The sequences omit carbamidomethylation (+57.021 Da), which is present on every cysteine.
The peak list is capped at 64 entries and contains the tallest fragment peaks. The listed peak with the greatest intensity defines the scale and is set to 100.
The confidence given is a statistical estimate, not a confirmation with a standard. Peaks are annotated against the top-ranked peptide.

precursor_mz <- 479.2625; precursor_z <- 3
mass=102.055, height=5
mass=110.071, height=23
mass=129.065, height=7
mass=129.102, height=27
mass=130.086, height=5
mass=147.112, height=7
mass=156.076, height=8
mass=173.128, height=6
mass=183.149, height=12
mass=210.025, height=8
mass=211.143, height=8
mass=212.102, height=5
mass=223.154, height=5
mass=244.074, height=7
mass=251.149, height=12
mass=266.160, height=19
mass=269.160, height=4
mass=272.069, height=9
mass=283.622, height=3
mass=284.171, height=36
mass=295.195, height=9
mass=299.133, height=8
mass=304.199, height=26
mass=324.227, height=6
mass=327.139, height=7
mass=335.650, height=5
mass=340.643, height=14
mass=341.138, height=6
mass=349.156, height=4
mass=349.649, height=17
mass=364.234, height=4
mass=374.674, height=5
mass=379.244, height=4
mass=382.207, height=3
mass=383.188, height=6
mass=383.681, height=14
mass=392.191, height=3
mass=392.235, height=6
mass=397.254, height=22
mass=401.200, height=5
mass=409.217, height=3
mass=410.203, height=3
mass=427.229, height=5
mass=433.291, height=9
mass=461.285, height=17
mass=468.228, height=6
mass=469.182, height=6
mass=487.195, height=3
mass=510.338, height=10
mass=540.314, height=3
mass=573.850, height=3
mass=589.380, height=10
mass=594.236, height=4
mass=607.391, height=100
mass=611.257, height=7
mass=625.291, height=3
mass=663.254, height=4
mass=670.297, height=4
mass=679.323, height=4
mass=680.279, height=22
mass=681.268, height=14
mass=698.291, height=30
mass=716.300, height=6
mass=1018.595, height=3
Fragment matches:
y1+ +K: 147.11
y2+ +H: 284.17
y3+ +L: 397.25
y4+ +I: 510.34
y5+ +P: 607.39
y5++: 304.20
y9+: 1018.60
y10++ +K: 573.85
b6+: 716.30
y1-H2O+: 129.10
y1-NH3+: 130.09
y2-H2O+: 266.16
y3-H2O+: 379.24
b2-H2O+: 272.07
b5-H2O+: 611.26
b6-H2O+: 698.29
b6-H2O++: 349.65
a1+: 102.06
int LP-CO: 183.15
int LP: 211.14
int PN: 212.10
int LH-CO: 223.15
int LH: 251.15
int PNS: 299.13
int LPI: 324.23
int ILH: 364.23
int KPNS: 427.23
int PILH: 461.29
Imm-H: 110.07
Potential peptides:
1. ECKPNSLPILHK: 99%
Chemical formula: C63H106N18O18S | Mass error: +0.2 ppm | Matched intensity: 66% | Bonds covered: 8 of 11 | Source protein: Large ribosomal subunit protein uL24c (RPL24, P92959) | Position in protein: 59-70 | Protein's organism: Arabidopsis thaliana

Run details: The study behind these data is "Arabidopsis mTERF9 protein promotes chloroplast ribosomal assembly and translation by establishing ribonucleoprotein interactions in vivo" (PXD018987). The biological material was derived from Arabidopsis thaliana. Acquisition was done on Q Exactive.